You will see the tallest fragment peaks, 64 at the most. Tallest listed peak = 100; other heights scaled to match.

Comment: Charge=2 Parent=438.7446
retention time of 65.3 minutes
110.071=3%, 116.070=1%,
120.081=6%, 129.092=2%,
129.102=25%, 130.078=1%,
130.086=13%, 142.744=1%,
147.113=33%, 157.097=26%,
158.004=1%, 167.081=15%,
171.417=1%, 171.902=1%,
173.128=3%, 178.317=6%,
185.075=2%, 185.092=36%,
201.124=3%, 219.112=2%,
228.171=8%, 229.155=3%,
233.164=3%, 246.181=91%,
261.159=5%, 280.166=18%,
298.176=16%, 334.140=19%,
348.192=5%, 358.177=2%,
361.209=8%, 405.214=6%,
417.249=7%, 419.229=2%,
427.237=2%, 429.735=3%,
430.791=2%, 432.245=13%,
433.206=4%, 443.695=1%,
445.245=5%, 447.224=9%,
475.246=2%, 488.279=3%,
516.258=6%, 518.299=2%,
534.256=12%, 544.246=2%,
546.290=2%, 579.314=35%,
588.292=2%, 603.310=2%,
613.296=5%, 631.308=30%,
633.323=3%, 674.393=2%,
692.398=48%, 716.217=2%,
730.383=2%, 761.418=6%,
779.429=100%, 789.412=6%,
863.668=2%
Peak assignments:
mz,ion
120.081,imm(F)
129.102,y1-H2O
130.086,y1-NH3
147.113,y1
157.097,a2
167.081,b2-H2O
173.128,int(SL-CO)
185.092,b2
201.124,int(SL)
219.112,int(FA)
228.171,y2-H2O
229.155,y2-NH3
233.164,int(LF-CO)
246.181,y2
261.159,int(LF)
280.166,b3-H2O
298.176,b3
334.140,int(FAD)
348.192,int(SLF)
361.209,y3
417.249,a4
419.229,int(SLFA)
427.237,b4-H2O
429.735,precursor-H2O++
432.245,y4
433.206,int(FADV)
445.245,b4
447.224,int(LFAD)
579.314,y5
603.310,a6
613.296,b6-H2O
631.308,b6
674.393,y6-H2O
692.398,y6
730.383,b7
761.418,y7-H2O
779.429,y7
Suggested sequence: PSLFADVK (99%)
Mods: none; Chemical formula: C41H65N9O12; Share of listed intensity explained: 89%; Backbone bonds with an ion: 7 of 7; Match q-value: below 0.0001

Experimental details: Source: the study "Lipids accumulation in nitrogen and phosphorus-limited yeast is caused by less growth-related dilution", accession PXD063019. The study covers Yarrowia lipolytica and Rhodotorula toruloides. The sample: strain: IFO0880; material: cells; method: label-free data-dependent acquisition, Orbitrap Fusion Lumos. Digestion enzyme: trypsin. MS/MS fragmentation: HCD.